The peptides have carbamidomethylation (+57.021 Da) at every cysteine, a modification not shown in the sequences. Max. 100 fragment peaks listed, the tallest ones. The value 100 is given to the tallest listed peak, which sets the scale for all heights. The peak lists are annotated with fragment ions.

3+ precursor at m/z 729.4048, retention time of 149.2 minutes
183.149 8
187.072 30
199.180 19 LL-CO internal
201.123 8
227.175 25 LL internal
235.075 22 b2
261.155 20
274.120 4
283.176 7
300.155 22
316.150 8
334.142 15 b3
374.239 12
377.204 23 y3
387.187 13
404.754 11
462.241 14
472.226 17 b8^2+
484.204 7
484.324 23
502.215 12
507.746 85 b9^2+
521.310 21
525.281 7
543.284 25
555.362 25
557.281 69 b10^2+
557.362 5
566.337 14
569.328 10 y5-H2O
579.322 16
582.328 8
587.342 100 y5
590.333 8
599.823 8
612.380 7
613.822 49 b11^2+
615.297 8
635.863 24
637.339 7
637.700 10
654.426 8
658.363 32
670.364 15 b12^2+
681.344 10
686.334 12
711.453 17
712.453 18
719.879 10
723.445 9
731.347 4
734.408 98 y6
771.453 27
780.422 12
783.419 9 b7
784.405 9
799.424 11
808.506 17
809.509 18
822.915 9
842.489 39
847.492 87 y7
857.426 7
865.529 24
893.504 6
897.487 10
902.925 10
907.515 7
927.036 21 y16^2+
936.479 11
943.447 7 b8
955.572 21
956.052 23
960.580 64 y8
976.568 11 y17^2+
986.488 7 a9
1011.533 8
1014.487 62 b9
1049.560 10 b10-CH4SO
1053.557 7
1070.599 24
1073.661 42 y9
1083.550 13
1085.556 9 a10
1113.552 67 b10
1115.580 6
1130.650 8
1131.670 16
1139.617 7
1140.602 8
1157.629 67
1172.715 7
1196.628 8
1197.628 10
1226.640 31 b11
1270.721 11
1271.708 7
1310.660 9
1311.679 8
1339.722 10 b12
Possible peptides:
- SM[+15.9949]VPRPVCAVLLLFPITEK | very likely, 90%
PTMs: oxidation on M2; Formula: C100H168N24O26S2; Calculated monoisotopic mass: 2185.2003 Da; Precursor mass error: -3.5 ppm; Organism: Homo sapiens; Observed mass: 2185.193 Da

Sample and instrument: Biological source: Homo sapiens. Experimental condition: run type: fraction series; material: cell lysate tryptic digest; method: 2D SCX-RP UHPLC-MS/MS, long gradients; fraction: SCX 500 mM salt step. Fragmentation was done with HCD.